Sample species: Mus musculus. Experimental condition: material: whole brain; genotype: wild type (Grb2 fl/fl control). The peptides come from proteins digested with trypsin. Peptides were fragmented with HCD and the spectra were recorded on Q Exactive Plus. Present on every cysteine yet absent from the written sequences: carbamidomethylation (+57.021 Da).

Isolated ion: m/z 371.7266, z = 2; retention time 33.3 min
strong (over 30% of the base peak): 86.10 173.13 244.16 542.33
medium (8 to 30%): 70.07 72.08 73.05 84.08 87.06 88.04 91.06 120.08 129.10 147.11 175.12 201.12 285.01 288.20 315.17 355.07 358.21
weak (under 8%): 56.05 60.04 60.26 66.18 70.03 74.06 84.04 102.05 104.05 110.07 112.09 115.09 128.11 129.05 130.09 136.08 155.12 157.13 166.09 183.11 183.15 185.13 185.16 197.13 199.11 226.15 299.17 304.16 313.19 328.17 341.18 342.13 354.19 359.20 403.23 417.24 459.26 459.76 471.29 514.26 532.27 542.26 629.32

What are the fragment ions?
- 147.11: y1
- 244.16: y2
- 358.21: y3
- 471.29: y4
- 542.33: y5
- 201.12: b2
- 129.10: y1-H2O
- 130.09: y1-NH3
- 226.15: y2-H2O
- 341.18: y3-NH3
- 183.11: b2-H2O
- 60.04: a1
- 173.13: a2
- 157.13: int. LA-CO
- 185.13: int. LA
- 299.17: int. AIN
- 70.07: P immonium
- 84.08: K-NH3 immonium
- 86.10: L/I immonium
- 87.06: N immonium

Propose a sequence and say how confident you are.
SLAINPK
Chance of being right: 99%
Alternatives: -

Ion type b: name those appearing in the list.
b2.